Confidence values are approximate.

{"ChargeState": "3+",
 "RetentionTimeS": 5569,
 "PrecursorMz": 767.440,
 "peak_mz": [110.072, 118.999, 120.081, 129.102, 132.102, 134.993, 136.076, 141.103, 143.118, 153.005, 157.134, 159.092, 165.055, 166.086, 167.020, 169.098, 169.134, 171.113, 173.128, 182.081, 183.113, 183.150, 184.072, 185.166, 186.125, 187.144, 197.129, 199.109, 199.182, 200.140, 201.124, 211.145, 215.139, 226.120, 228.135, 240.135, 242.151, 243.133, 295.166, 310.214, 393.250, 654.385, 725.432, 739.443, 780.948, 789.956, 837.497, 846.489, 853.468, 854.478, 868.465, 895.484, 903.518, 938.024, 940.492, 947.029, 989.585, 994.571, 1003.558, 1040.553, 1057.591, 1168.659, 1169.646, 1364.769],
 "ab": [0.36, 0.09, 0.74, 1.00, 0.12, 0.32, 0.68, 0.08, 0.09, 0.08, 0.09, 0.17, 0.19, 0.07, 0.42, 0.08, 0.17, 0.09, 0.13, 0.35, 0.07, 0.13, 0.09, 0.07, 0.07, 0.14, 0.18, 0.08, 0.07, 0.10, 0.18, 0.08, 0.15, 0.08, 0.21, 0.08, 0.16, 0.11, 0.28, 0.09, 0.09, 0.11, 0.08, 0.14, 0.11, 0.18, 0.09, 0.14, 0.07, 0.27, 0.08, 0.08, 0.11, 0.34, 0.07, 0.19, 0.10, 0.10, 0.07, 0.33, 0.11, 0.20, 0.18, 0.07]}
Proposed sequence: LNILREDWKPVLTINSIIY, 0.99
Bonds covered: 12 of 18; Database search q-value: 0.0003; Species: Homo sapiens; Precursor neutral mass: 2299.298 Da
Peak labels: 182.081 (y1), 295.166 (y2), 228.135 (b2), 739.443 (b6), 854.478 (b7), 1040.553 (b8), 1168.659 (b9), 1364.769 (b11), 789.956 (b13++), 846.489 (b14++), 903.518 (b15++), 947.029 (b16++), 780.948 (b13-H2O++), 837.497 (b14-H2O++), 938.024 (b16-H2O++), 994.571 (b17-H2O++), 200.140 (a2), 310.214 (internal-PVL), 136.076 (immonium Y), 159.092 (immonium W)

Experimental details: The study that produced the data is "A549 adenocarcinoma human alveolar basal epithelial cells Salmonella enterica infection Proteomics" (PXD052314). Species listed for the study: Escherichia coli and Homo sapiens. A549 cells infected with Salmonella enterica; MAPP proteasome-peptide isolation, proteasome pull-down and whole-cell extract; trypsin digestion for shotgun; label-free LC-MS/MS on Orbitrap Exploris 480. Experimental condition: strain: A549; material: cells. Digestion enzyme: none used. Run on Orbitrap Exploris 480, fragmented with HCD.